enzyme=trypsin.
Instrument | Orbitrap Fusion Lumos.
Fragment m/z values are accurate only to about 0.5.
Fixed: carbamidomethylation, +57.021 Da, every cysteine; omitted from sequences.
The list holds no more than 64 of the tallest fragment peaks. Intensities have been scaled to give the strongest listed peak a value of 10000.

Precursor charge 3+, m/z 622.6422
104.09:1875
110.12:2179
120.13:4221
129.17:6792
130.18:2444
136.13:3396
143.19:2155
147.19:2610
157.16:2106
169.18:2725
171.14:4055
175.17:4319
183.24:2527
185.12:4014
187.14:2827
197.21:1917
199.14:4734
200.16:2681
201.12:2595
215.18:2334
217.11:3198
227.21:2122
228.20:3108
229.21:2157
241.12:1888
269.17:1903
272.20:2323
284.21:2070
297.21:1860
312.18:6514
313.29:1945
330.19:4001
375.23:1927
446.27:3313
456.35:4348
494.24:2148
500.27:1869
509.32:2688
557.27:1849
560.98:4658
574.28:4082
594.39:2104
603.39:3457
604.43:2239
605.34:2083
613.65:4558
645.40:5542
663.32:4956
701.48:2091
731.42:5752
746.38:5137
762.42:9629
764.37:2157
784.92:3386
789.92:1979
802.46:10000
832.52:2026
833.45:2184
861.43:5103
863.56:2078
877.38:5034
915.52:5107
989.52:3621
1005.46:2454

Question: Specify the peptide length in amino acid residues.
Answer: Number of residues: 16.

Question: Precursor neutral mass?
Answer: Neutral mass: 1864.905 Da; formula: (m/z − 1.00728) × 3.

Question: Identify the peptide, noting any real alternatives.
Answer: DRLDYVVQMTAQAAER
Chance of being right: 0.99

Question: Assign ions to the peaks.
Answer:
- 762.42: b6
- 645.40: y6
- 746.38: y7
- 861.43: b7
- 877.38: y8
- 663.32: b5
- 560.98: b9++
- 175.17: y1
- 574.28: y5
- 989.52: b8
- 136.13: imm Y
- 446.27: y4
- 1005.46: y9
- 272.20: b2
- 833.45: a7
- 494.24: y9-H2O++
- 157.16: y1-H2O
- 375.23: y3
- 104.09: imm M
- 500.27: b4
- 557.27: y5-NH3

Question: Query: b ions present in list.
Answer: b2, b4, b5, b6, b7, b8 and b9.

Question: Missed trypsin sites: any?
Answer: The missed-cleavage count is 1, with no cut after R2.

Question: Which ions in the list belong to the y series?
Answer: y1, y3, y4, y5, y6, y7, y8 and y9.